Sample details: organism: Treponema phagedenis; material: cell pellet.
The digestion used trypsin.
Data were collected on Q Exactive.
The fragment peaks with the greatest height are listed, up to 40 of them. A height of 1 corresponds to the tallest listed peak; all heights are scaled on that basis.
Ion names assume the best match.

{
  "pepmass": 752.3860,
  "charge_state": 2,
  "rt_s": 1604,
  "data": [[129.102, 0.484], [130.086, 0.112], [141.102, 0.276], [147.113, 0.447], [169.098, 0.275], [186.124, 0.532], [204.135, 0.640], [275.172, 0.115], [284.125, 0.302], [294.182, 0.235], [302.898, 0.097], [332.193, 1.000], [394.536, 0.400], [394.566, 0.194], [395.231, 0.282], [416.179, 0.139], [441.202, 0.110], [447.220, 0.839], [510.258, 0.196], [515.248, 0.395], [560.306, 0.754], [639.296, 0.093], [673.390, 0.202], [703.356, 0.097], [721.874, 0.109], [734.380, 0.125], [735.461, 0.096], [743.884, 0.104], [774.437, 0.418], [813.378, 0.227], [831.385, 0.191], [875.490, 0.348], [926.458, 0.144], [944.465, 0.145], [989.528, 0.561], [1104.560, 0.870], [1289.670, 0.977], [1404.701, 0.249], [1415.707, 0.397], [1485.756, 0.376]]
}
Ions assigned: 332.193: y(4), 1289.670: y(12), 1104.560: y(11), 447.220: y(5), 560.306: y(6), 204.135: y(2), 989.528: y(10), 186.124: y(2)-18, 129.102: y(1)-18, 147.113: y(1), 774.437: y(8), 515.248: b(4), 875.490: y(9), 1404.701: y(13), 813.378: b(7)-18, 673.390: y(7), 831.385: b(7), 944.465: b(8), 926.458: b(8)-18, 416.179: internal-DK[Carbamidomethyl]D, 275.172: y(3), 130.086: y(1)-17
Putative IDs:
- VDK[Carbamidomethyl]DNTTIIDGAGK | high
Modifications: carbamidomethylation on K3 | Molecular formula: C62H106N18O25 | Calculated monoisotopic mass: 1502.7577 Da | Precursor error: -0.1 ppm | Explained intensity: 72% | Bond coverage: 13 of 13 | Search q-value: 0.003 | Source protein: Chaperonin GroEL (groL, A0A0B7GQ81) | Protein positions: 324-337 | Order not shown by the fragments: none